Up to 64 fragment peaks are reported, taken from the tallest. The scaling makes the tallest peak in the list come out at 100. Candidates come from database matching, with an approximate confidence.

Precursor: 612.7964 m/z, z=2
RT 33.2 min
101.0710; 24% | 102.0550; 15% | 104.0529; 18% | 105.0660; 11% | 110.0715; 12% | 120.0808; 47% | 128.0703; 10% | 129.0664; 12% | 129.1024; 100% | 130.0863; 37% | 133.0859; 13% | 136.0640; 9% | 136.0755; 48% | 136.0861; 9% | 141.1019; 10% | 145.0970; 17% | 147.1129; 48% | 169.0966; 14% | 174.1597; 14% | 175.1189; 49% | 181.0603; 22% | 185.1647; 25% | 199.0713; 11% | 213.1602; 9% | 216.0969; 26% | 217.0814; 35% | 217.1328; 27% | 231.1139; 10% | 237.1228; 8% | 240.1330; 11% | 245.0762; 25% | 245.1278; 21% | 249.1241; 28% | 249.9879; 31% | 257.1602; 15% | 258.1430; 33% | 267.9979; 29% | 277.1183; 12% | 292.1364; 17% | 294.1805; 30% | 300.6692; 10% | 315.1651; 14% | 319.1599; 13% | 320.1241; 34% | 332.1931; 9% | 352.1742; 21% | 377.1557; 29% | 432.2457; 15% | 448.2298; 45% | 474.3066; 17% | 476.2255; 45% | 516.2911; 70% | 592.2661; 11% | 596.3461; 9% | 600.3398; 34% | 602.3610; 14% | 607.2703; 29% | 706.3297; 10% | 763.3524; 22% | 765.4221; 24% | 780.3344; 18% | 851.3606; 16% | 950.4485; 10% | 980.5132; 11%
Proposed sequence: DESQYQSVIR, 0.99
Calculated mass: 1223.5782 Da; Precursor mass error: +0.0 ppm; Intensity explained: 18%; Bonds covered: 5 of 9; Precursor neutral mass: 1223.578 Da; Order taken from the database: D1-E2, S3-Q4, S7-I9
Matched peaks:
* 175.1189 = y1
* 136.0755 = Y immonium
* 217.0814 = a2
* 245.0762 = b2
* 101.0710 = Q immonium
* 765.4221 = y6
* 474.3066 = y4
* 102.0550 = E immonium
* 602.3610 = y5
* 980.5132 = y8

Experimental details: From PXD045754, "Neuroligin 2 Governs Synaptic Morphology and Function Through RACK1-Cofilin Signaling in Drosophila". The specimen is from Drosophila melanogaster. The study asks how Drosophila Neuroligin 2 (DNlg2) controls F-actin assembly at the neuromuscular junction. Mass spectrometry was used to find DNlg2-interacting proteins. One experiment used GFP-Trap pull-down of EGFP-tagged DNlg2 against a GFP-only control. The other used GST pull-downs of the extracellular and intracellular DNlg2 fragments incubated with adult fly head lysate. Proteins were digested with trypsin. Acquisition details: instrument Q Exactive, fragmentation HCD.